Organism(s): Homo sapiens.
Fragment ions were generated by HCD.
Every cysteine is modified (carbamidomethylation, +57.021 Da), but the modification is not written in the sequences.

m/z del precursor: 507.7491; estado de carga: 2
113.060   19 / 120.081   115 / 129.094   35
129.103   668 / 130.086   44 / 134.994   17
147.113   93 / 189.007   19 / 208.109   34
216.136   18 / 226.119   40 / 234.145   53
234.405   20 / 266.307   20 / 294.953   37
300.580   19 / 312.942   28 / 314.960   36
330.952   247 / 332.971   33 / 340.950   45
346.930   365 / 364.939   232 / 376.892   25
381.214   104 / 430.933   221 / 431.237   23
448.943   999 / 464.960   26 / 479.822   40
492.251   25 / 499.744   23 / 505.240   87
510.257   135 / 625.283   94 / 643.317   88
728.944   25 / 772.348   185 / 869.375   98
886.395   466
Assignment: KNFDEFSK - 99%
Modified residues: none
Formula: C46H67N11O15
Theoretical neutral mass: 1013.4818 Da
Precursor mass error: +1.8 ppm
Bonds covered: 7 of 7
Protein match: Mediator of RNA polymerase II transcription subunit 1 (MED1, Q15648)
Protein positions: 145-152
Taxon: Homo sapiens
Residues whose order the peaks leave open: none
Identified fragments: 129.103 (y(1)-H2O), 886.395 (y(7)), 772.348 (y(6)), 510.257 (y(4)), 120.081 (immonium F), 381.214 (y(3)), 869.375 (y(7)-NH3), 625.283 (y(5)), 147.113 (y(1)), 505.240 (b(4)), 234.145 (y(2)), 130.086 (y(1)-NH3), 226.119 (b(2)-NH3), 492.251 (y(4)-H2O), 216.136 (y(2)-H2O)